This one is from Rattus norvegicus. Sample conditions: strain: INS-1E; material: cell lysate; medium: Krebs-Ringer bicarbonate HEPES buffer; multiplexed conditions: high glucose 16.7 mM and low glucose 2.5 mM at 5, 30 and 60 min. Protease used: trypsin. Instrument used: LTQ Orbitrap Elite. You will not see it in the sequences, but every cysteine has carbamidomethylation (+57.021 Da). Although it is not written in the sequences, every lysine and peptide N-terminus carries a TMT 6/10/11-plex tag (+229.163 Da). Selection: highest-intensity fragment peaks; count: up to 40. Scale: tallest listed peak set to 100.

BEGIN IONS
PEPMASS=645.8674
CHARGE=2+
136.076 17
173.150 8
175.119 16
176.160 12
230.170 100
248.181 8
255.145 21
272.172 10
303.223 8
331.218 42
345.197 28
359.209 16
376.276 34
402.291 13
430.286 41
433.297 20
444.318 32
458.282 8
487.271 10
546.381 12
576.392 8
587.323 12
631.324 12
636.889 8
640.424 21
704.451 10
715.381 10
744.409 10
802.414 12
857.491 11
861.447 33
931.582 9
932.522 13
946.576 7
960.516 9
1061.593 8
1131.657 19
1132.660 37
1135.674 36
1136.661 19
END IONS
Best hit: TVPIYESPR
Chance of being right: 50%
Also possible: TVPLYESPR, 50%
Peak labels under the best match:
- 230.170: cleaved tag
- 331.218: b1
- 430.286: b2
- 861.447: y7
- 255.145: y2-NH3
- 640.424: b4
- 136.076: immonium Y
- 175.119: y1
- 932.522: b6
- 402.291: a2
- 272.172: y2
- 960.516: y8
- 303.223: a1